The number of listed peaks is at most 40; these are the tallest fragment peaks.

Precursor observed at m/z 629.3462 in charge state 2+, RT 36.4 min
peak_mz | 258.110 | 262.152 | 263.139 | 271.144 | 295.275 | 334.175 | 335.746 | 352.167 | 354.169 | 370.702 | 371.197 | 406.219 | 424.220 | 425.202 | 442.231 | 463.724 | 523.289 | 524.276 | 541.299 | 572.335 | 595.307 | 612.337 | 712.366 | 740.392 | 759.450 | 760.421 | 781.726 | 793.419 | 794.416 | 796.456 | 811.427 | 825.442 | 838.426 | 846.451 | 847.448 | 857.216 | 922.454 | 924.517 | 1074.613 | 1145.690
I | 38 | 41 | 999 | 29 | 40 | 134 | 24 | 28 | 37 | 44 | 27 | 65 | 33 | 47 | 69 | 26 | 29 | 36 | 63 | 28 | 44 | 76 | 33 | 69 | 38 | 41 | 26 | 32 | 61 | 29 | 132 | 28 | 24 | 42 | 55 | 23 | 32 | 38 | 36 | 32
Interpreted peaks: b2 at 258.11 | y2 at 263.14 | y3 at 334.18 | b3-NH3 at 354.17 | b3 at 371.20 | b4-H2O at 424.22 | b4-NH3 at 425.20 | b4 at 442.23 | b5-H2O at 523.29 | b5-NH3 at 524.28 | b5 at 541.30 | b6-NH3 at 595.31 | b6 at 612.34 | b7 at 740.39 | b8-H2O at 793.42 | b8-NH3 at 794.42 | b8 at 811.43 | b9 at 924.52 | b11-H2O at 1074.61
Sequence: QELAVAQAIAPF (99%)
Mods: none
Theoretical neutral mass: 1256.6765 Da
Matched intensity: 73%
Cleavages seen: 9 of 11
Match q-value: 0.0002
Protein: Protein phosphatase/cyclic nucleotide-binding domain protein (MXAN_4398, Q1D452)
Location: 410-421
Precursor neutral mass: 1256.678 Da
Specificity: one end was not made by the enzyme
Residues whose order the peaks leave open: Q1-E2, P11-F12

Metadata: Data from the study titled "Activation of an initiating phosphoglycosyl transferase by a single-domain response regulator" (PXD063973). Derived from Myxococcus xanthus DK 1622. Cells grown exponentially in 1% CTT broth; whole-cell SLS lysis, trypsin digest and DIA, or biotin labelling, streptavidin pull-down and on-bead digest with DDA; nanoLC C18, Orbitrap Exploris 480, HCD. Experimental condition: strain: DK1622 background; material: cells. Digested with trypsin. MS2 spectra: HCD, acquired on Orbitrap Exploris 480.